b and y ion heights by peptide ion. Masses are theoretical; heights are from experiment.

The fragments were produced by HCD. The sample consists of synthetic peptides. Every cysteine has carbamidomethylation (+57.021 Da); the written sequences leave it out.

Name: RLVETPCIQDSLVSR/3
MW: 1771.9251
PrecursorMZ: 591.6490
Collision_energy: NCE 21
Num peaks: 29
175.119 4 y1
262.151 21 y2
300.179 2 b5 2+
348.706 7 b6 2+
361.219 27 y3
369.261 6 b3
402.714 22 y7 2+
428.721 29 b7 2+
459.256 18 y8 2+
474.303 15 y4
485.263 28 b8 2+
498.303 17 b4
549.292 19 b9 2+
561.336 41 y5
587.798 61 y10 2+
599.351 81 b5
606.806 11 b10 2+
638.322 7 y11 2+
650.322 14 b11 2+
676.362 100 y6
706.864 5 b12 2+
756.398 5 b13 2+
804.421 100 y7
856.435 76 b7
917.505 30 y8
969.519 32 b8
1077.536 4 y9
1097.577 3 b9
1174.589 3 y10

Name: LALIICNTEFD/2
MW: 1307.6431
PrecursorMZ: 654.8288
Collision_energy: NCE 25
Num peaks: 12
134.045 17 y1
185.128 15 b2
281.113 100 y2
298.213 49 b3
411.297 63 b4
511.203 7 y4
524.381 22 b5
625.246 8 y5
684.411 11 b6
785.277 20 y6
898.361 7 y7
1028.544 43 b9

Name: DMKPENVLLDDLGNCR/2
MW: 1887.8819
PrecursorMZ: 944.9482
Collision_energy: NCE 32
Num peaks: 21
175.119 6 y1
335.150 3 y2
375.170 4 b3
449.193 3 y3
472.222 2 b4
506.214 9 y4
601.265 4 b5
619.298 39 y5
734.325 25 y6
757.867 14 y13 2+
814.376 6 b7
821.914 22 y14 2+
849.352 22 y7
887.435 6 y15 2+
927.460 4 b8
962.436 28 y8
1075.520 42 y9
1174.589 13 y10
1288.631 13 y11
1417.674 8 y12
1514.727 100 y13

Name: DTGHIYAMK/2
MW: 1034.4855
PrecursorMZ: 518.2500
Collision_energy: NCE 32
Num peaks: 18
147.113 90 y1
217.082 17 b2
278.153 49 y2
349.190 29 y3
379.677 4 b7 2+
381.702 61 y6 2+
410.213 91 y7 2+
411.162 68 b4
460.737 83 y8 2+
512.254 67 y4
524.246 48 b5
625.338 71 y5
687.310 38 b6
758.347 100 b7
762.397 21 y6
819.418 67 y7
889.387 22 b8
920.466 1 y8

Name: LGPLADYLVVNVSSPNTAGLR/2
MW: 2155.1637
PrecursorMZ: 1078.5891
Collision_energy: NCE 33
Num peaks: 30
171.113 1 b2
175.119 12 y1
268.166 29 b3
288.203 2 y2
345.224 9 y3
381.250 7 b4
416.262 6 y4
452.287 13 b5
517.309 4 y5
567.314 15 b6
631.352 1 y6
657.362 2 y13 2+
728.405 38 y7
730.377 25 b7
815.437 33 y8
843.461 18 b8
902.469 68 y9
942.529 13 b9
1001.537 27 y10
1041.598 5 b10
1115.580 85 y11
1155.641 2 b11
1214.649 100 y12
1254.709 3 b12
1313.717 77 y13
1426.801 36 y14
1428.773 6 b14
1589.865 17 y15
1704.891 19 y16
1775.929 9 y17

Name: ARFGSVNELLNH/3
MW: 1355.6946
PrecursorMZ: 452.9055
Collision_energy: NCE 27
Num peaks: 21
156.077 70 y1
192.106 2 y3 2+
228.146 7 b2
248.648 4 y4 2+
260.137 4 b5 2+
270.120 46 y2
309.672 4 b6 2+
366.693 9 b7 2+
370.190 6 y6 2+
375.214 2 b3
383.204 100 y3
431.214 13 b8 2+
432.235 10 b4
496.288 57 y4
519.267 89 b5
618.336 76 b6
625.330 32 y5
732.379 43 b7
739.373 30 y6
861.421 41 b8
974.505 3 b9

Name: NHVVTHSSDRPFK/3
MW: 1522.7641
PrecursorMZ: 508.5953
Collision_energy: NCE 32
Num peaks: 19
147.113 64 y1
252.109 100 b2
276.150 11 b5 2+
344.680 21 b6 2+
351.178 22 b3
391.234 11 y3
418.717 7 y7 2+
450.246 8 b4
487.246 37 y8 2+
537.770 36 y9 2+
547.335 11 y4
551.294 14 b5
587.304 45 y10 2+
636.838 86 y11 2+
662.362 12 y5
705.368 11 y12 2+
749.394 41 y6
836.426 94 y7
973.485 9 y8

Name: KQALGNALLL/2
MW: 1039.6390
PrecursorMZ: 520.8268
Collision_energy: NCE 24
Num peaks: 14
132.102 13 y1
245.186 36 y2
328.198 3 b3
342.195 15 b7 2+
358.270 1 y3
398.737 21 b8 2+
441.282 10 b4
455.279 14 b9 2+
498.303 1 b5
600.372 1 y6
612.346 3 b6
683.383 33 b7
796.468 100 b8
909.552 27 b9